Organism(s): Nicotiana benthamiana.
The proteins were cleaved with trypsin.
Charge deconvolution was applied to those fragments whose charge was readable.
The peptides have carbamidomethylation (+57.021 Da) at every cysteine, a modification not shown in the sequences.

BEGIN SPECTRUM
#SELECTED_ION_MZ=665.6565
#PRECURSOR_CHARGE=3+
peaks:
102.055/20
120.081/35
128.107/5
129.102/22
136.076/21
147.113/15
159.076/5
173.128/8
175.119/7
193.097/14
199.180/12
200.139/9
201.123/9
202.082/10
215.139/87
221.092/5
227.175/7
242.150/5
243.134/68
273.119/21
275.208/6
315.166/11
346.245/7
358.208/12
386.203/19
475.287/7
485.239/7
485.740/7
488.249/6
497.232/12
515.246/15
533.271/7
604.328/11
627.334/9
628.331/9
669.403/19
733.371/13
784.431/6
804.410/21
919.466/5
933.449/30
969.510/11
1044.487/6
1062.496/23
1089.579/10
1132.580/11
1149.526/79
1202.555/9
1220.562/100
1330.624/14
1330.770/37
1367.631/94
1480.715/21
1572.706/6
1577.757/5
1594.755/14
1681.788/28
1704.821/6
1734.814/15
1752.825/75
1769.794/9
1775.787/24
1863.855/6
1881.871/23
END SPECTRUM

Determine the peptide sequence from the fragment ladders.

The 3+ precursor at m/z 665.6565 corresponds to a neutral mass of 1993.948 Da.

y series, read from the C-terminus, starting from water plus a proton (19.018):
y1 147.113: +128.095 = K
y2 275.208: +128.095 = K
y3 346.245: +71.037 = A
y4 475.287: +129.042 = tentatively E
y5 604.328: +129.041 = E
y6 733.371: +129.043 = E
y7 804.410: +71.039 = A
y? 1149.526: +345.116 = residues not identified by this step
y? 1220.562: +71.036 = A
y? 1367.631: +147.069 = F
y? 1480.715: +113.084 = L/I
y? 1594.755: +114.040 = N
y? 1681.788: +87.033 = S
y? 1752.825: +71.037 = A
y? 1881.871: +129.046 = E
Last y ion to MH+: 113.08 = L/I

b ions read from the N-terminal end; the starting point is a proton (1.007):
b2 243.134: +242.127 = possibly E + L/I, or K + N (order not shown)
b? 515.246: +272.112 = residues not identified by this step
b? 628.331: +113.085 = L/I

Together the steps give LEASNLFA[345.116 Da]AEE[129.042 Da]AKK, with each open stretch written as its mass. Mass does not tell L from I, so L stands for either.

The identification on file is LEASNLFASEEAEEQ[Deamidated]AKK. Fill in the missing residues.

The gap of 345.116 is SEE, calculated 345.117.
The gap of 129.042 is Q[Deamidated], calculated 129.043.
Peptide mass: 1993.948 Da (calculated).

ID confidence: very high, 99%
Matched peaks: 102.055: imm(E); 120.081: imm(F); 129.102: y1-H2O; 147.113: y1; 159.076: int(AS); 200.139: int(AK); 202.082: int(SN); 215.139: a2; 243.134: b2; 273.119: int(ASN); 275.208: y2; 315.166: int(SNL); 346.245: y3; 386.203: int(ASNL); 475.287: y4; 497.232: b5-H2O; 515.246: b5; 604.328: y5; 628.331: b6; 733.371: y6; 804.410: y7; 1149.526: y10; 1202.555: y11-H2O; 1220.562: y11; 1367.631: y12; 1480.715: y13; 1594.755: y14; 1681.788: y15; 1734.814: y16-H2O; 1752.825: y16; 1863.855: y17-H2O; 1881.871: y17